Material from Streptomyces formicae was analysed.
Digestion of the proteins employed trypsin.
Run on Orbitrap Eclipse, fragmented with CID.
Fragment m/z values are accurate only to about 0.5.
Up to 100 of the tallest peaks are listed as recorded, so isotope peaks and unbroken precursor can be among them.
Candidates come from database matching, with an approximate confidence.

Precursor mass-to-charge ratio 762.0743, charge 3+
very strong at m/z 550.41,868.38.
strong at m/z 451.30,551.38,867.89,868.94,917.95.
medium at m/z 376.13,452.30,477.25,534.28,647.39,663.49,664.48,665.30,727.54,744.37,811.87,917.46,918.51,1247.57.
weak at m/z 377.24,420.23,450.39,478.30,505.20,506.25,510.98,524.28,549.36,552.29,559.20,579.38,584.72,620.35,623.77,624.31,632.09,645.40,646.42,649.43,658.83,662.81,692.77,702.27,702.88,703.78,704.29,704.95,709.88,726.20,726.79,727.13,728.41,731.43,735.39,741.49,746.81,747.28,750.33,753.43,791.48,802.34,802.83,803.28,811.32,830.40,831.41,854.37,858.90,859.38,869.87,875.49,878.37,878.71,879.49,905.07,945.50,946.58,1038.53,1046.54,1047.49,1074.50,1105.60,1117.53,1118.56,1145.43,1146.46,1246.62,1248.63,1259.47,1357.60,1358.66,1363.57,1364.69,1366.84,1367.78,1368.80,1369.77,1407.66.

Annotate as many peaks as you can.
y1 +K[TMTpro] (451.30), y2 +V (550.41), y3 +I (663.49), y4 +Q (791.48), b1 +[TMTpro]-A (376.13), b2 +T (477.25), b6 (830.40), b7 +D (945.50), b8 +T (1046.54), b9 +A (1117.53), b10 +E (1246.62), b10^2 (623.77), b11^2 +C[Carbamidomethyl] (703.78), b14^2 +SQI (868.38), b15^2 +V (917.95), b1 isotope (377.24), y1 isotope (452.30), b2 isotope (478.30), y2 isotope (551.38), y3 isotope (664.48), b9 isotope (1118.56)

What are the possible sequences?
[TMTpro]-ATPAGQDTAEC[Carbamidomethyl]SQIVK[TMTpro]
Chance of being right: 99%
Close rivals: n/a

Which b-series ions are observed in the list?
b1, b2, b6, b7, b8, b9, b10, b11, b14 and b15.